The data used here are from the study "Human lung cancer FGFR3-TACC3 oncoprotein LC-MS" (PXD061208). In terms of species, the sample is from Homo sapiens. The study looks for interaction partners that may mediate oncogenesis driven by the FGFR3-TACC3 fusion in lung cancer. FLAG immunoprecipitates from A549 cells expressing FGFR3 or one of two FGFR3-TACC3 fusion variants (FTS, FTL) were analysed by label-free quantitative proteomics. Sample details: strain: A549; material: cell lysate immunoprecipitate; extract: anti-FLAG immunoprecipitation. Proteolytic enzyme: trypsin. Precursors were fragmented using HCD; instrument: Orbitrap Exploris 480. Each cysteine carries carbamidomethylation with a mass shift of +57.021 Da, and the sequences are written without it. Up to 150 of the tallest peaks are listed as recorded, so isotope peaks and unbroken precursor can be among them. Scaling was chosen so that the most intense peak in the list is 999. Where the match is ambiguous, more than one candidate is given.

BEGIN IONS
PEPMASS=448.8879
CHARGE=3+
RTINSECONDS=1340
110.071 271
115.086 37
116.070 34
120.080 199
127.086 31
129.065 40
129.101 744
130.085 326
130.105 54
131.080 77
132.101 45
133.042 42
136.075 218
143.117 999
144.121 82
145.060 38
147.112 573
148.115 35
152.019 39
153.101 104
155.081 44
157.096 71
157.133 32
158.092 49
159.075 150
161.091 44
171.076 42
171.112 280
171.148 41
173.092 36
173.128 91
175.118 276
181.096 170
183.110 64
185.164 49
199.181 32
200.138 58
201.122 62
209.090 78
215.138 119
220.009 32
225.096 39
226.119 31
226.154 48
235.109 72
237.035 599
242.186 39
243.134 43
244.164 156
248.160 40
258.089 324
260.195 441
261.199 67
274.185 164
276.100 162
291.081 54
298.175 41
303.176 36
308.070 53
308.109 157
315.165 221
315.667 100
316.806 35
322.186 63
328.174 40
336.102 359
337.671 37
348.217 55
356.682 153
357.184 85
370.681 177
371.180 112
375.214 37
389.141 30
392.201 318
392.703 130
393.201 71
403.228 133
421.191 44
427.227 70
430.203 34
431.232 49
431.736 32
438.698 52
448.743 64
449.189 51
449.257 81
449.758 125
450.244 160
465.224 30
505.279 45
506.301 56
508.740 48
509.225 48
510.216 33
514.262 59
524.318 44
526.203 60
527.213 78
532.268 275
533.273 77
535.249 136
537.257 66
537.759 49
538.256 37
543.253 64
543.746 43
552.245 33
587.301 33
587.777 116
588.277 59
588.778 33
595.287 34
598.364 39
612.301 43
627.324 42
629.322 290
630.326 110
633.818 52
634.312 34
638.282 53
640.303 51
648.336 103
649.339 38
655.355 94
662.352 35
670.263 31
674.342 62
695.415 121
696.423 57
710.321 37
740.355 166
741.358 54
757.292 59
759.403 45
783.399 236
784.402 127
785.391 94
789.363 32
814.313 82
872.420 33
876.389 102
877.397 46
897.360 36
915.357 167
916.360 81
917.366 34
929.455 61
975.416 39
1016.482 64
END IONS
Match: AVTGSGSHLCDLK
Probability correct: 0.99
Other contenders: none in contention
Modified residues: only the fixed ones
Theoretical neutral mass: 1343.6503 Da
Error: -6.3 ppm
Backbone bonds with an ion: 10 of 12
Precursor neutral mass: 1343.642 Da
Stretches of unproven order: A1-V2, C10-D11
Peak labels: y1 (147.112), y2 (260.195), y4 (535.249), y5 (648.336), y6 (785.391), y7 (872.420), y8 (929.455), y8^2 (465.224), y9 (1016.482), y9^2 (508.740), y10^2 (537.257), y11^2 (587.777), b2 (171.112), y1-H2O (129.101), y1-NH3 (130.085), y2-H2O (242.186), b2-H2O (153.101), a2 (143.117), a3 (244.164), internal HLCD (526.203), Imm-H (110.071), Imm-C(cam) (133.042), y1-H2O+i (130.105), a2+i (144.121), y1+i (148.115), y2+i (261.199), y10^2+i (537.759), y10^2+2i (538.256), y11^2+i (588.277), y11^2+2i (588.778), y5+i (649.339)